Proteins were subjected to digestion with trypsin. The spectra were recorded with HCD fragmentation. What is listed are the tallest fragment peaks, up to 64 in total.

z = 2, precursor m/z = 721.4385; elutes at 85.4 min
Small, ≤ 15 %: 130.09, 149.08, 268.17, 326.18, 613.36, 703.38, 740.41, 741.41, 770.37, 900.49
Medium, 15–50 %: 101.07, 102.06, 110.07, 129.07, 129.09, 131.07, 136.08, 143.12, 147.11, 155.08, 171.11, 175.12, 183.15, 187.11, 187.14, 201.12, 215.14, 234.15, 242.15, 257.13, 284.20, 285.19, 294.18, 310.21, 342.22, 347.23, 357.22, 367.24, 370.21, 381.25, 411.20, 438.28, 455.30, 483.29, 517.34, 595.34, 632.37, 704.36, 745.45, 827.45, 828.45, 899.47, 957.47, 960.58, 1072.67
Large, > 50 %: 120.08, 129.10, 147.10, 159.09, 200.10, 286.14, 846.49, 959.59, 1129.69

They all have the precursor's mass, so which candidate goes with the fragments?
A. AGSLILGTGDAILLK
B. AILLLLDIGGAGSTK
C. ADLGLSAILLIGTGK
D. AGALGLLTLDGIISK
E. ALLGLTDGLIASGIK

Answer: D

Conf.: 99%
Fragment matches: 101.07 a_2 | 129.07 b_2 | 129.10 y_1-H2O | 130.09 y_1-NH3 | 147.11 y_1 | 200.10 b_3 | 234.15 y_2 | 242.15 internal GAL | 284.20 internal LGL | 286.14 internal LDG | 342.22 a_5 | 347.23 y_3 | 370.21 b_5 | 455.30 a_6 | 483.29 b_6 | 517.34 y_5 | 632.37 y_6 | 745.45 y_7 | 846.49 y_8 | 959.59 y_9 | 1072.67 y_10 | 1129.69 y_11